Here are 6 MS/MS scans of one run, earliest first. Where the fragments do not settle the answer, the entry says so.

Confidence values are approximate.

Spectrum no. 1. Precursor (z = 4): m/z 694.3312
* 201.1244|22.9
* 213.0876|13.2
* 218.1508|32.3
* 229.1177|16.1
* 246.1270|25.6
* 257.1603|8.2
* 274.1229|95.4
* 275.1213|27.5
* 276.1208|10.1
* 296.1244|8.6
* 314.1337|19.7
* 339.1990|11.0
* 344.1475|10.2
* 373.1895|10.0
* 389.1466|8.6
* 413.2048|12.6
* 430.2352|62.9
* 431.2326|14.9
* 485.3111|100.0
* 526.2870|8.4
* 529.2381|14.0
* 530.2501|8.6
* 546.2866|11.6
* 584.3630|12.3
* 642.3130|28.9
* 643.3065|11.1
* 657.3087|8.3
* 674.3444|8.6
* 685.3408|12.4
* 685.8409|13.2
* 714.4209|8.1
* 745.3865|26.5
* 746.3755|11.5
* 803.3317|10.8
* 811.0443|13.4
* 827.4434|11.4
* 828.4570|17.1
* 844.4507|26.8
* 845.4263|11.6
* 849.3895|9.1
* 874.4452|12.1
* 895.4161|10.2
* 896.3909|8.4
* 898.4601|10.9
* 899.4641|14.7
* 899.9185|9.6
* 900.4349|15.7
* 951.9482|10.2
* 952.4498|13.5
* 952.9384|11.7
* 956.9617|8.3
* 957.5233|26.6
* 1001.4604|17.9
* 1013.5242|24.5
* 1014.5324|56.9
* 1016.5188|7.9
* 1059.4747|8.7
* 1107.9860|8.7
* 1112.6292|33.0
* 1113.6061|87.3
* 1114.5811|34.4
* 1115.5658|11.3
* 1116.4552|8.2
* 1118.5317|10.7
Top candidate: not identified

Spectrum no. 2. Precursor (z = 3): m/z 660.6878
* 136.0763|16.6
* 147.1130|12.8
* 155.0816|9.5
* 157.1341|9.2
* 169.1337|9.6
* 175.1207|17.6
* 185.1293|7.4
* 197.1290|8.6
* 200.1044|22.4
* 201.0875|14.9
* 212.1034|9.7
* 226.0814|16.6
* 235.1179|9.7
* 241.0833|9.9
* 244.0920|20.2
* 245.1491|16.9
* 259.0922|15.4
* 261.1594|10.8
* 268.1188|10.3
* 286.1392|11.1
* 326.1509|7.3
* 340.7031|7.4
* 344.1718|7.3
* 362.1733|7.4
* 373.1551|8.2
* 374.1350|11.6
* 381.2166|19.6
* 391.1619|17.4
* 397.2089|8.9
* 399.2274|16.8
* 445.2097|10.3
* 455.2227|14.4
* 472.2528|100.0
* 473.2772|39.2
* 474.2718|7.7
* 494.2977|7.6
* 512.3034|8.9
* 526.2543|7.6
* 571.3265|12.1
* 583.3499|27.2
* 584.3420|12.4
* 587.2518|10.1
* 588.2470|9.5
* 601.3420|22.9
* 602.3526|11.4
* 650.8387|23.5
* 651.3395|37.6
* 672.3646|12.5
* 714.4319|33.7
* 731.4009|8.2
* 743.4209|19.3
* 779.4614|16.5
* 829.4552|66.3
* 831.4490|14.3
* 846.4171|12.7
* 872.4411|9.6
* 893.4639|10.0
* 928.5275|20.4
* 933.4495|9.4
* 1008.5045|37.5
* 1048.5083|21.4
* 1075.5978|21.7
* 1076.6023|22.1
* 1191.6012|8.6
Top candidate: EK[Formyl]LIAPVAEEEATVPNNK - 50%; or [Formyl]-EKLIAPVAEEEATVPNNK - 35%
Ions assigned (first sequence):
472.2528 → y4
583.3499 → b5
381.2166 → b3-H2O
399.2274 → b3
779.4614 → b7
455.2227 → y4-NH3
147.1130 → y1
672.3646 → y6
571.3265 → y5
286.1392 → b2
261.1594 → y2
872.4411 → y8
397.2089 → int. PVAE
512.3034 → b4
526.2543 → int. PVAEE
494.2977 → b4-H2O
340.7031 → b6 2+

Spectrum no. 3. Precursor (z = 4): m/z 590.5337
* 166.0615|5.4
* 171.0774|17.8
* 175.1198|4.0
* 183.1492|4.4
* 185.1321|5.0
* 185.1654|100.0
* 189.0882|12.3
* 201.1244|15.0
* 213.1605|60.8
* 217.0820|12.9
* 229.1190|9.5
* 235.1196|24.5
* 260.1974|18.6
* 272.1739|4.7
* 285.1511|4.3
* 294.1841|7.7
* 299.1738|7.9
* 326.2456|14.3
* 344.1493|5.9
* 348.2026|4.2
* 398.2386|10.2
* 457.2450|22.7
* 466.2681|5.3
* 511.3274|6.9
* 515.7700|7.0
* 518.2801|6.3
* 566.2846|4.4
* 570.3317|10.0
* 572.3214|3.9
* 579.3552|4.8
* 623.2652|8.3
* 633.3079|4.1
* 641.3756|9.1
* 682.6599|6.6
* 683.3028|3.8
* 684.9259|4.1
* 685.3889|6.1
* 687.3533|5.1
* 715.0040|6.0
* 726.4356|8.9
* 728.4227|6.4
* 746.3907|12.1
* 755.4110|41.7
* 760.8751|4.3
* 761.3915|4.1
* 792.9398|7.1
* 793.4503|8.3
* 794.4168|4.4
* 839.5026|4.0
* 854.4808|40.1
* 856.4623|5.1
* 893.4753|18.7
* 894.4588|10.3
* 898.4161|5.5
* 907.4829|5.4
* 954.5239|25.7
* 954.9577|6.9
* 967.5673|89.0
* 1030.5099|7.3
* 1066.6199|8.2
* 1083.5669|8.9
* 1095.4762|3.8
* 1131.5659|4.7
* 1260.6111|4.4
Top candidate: TDPHLC[Carbamidomethyl]DFLETHFLDEEVK[Methyl] - 60%; or TDPHLC[Carbamidomethyl]DFLETHFLDE[Methyl]EVK - 10%; or TDPHLC[Carbamidomethyl]DFLETHFLDEE[Methyl]VK - 10%
Ions assigned (first sequence):
893.4753 → y7
260.1974 → y2
217.0820 → b2
189.0882 → a2
746.3907 → y6
1030.5099 → y8
515.7700 → y8 2+
954.9577 → y15 2+
682.6599 → y16 3+
518.2801 → y4
715.0040 → y17 3+
898.4161 → y14 2+
687.3533 → y11 2+
1131.5659 → y9
566.2846 → y9 2+
1260.6111 → y10
760.8751 → y12 2+
633.3079 → y5

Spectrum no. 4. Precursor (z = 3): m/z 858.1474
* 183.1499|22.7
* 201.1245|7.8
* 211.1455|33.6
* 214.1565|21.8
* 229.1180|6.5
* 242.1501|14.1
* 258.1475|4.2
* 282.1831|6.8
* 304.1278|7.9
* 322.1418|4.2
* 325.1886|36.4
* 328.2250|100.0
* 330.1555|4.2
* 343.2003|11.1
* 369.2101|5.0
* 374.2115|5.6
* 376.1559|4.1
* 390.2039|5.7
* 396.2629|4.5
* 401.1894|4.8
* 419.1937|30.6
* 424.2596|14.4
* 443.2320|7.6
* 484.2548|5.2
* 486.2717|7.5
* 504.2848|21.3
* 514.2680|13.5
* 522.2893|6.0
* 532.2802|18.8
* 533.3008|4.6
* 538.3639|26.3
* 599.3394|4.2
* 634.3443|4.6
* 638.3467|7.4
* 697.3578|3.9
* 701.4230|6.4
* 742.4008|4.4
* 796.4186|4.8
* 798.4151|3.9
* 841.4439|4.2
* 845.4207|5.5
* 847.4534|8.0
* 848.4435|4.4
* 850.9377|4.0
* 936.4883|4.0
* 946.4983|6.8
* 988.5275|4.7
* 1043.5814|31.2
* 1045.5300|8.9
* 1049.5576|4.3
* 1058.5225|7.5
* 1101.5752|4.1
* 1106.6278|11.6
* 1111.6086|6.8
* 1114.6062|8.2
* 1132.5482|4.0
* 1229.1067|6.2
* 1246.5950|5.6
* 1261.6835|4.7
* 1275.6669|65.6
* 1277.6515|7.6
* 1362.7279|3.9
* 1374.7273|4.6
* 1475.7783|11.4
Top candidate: VETGVLKPGMVVTFAPVNVTTE[Carbamidomethyl]VK - 35%
Ions assigned:
1043.5814 → y9
1114.6062 → y10
847.4534 → y7
201.1245 → a2
1111.6086 → b11
229.1180 → b2
522.2893 → y9 2+
1261.6835 → y11
634.3443 → y5
533.3008 → y4
258.1475 → y4-H2O 2+
599.3394 → b6
1362.7279 → y12

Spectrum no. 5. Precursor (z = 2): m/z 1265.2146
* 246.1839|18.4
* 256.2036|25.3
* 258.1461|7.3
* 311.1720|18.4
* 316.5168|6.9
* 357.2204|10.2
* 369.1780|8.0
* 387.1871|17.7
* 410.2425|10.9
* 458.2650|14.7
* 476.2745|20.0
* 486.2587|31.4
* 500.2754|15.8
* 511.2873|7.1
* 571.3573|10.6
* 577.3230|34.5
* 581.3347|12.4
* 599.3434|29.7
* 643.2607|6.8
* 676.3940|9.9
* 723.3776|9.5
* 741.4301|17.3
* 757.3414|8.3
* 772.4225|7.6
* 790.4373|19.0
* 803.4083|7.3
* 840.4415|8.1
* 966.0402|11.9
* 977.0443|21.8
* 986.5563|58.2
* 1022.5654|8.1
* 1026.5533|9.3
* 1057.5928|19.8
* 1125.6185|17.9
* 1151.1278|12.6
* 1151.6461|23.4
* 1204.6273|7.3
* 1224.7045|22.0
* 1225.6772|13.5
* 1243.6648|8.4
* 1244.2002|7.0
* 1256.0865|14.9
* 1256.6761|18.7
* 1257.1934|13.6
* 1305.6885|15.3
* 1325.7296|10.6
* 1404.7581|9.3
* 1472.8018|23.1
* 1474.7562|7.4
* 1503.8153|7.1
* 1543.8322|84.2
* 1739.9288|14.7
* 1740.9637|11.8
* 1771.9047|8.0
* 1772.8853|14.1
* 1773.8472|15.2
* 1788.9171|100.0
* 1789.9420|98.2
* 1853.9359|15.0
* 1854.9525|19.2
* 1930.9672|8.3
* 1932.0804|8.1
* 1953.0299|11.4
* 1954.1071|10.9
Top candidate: VETGVLK[Methyl]PGMVVTFAPVNVTTEVK - 85%
Molecular formula: C115H193N27O34S
Backbone bonds with an ion: 15 of 23
Ions assigned:
1543.8322 → b15
986.5563 → y9
577.3230 → y5
486.2587 → b5
599.3434 → b6
256.2036 → int. LK[Methyl]
1472.8018 → b14
1224.7045 → b12
977.0443 → b19 2+
476.2745 → y4
1057.5928 → y10
790.4373 → y7
1256.6761 → precursor-NH3 2+
311.1720 → int. PVN
246.1839 → y2
1125.6185 → b11
387.1871 → b4
1305.6885 → y12
458.2650 → y4-H2O
1151.1278 → y22 2+
581.3347 → b6-H2O
966.0402 → y18 2+
1325.7296 → b13
676.3940 → y6
1026.5533 → b10
1404.7581 → y13
1022.5654 → y19 2+
1771.9047 → y17-NH3
369.1780 → b4-H2O
772.4225 → b15 2+
258.1461 → int. TGV
1503.8153 → y14
511.2873 → int. PVNVT

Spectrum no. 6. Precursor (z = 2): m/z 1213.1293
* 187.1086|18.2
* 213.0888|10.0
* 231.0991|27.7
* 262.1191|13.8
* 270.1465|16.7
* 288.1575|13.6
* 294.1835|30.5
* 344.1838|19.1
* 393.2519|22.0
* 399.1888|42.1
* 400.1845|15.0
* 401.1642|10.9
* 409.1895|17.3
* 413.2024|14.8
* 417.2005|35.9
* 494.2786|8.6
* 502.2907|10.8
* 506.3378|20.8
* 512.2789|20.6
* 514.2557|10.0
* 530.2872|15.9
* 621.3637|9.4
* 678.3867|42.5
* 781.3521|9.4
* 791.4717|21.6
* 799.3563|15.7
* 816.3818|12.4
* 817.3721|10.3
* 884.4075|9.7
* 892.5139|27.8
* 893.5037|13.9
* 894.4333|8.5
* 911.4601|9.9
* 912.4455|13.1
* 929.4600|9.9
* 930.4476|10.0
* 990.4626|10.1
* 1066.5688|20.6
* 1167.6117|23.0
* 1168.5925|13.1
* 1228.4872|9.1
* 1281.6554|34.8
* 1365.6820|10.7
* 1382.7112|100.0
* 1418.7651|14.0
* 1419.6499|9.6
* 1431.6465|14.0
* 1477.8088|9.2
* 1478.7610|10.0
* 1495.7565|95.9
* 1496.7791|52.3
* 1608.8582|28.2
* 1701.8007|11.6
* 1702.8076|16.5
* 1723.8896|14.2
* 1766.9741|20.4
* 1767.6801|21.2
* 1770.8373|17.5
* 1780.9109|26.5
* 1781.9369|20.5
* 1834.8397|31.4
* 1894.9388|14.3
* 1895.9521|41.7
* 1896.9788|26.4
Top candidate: SVTELNGDIITNT[Formyl]M[Oxidation]TLGDIVFK - 80%; or SVTELNGDIIT[Formyl]NTM[Oxidation]TLGDIVFK - 5%
Ions assigned (first sequence):
1496.7791 → y13
678.3867 → y6
399.1888 → b4-H2O
1895.9521 → y17
417.2005 → b4
294.1835 → y2
892.5139 → y8
393.2519 → y3
791.4717 → y7
506.3378 → y4
512.2789 → b5-H2O
344.1838 → int. TEL
187.1086 → b2
270.1465 → b3-H2O
530.2872 → b5
799.3563 → b8-NH3
400.1845 → int. LNGD
288.1575 → b3
912.4455 → b9-NH3
1168.5925 → y10
816.3818 → b8
502.2907 → a5
1365.6820 → y12-H2O
1478.7610 → y13-H2O
929.4600 → b9
911.4601 → b9-H2O
621.3637 → y5

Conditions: Species: Homo sapiens. Sample details: material: kidney biopsy, formalin-fixed paraffin-embedded; clinical group: focal segmental glomerulosclerosis (children). Proteins were proteolysed with trypsin. Precursors were fragmented using HCD; instrument: Q Exactive HF.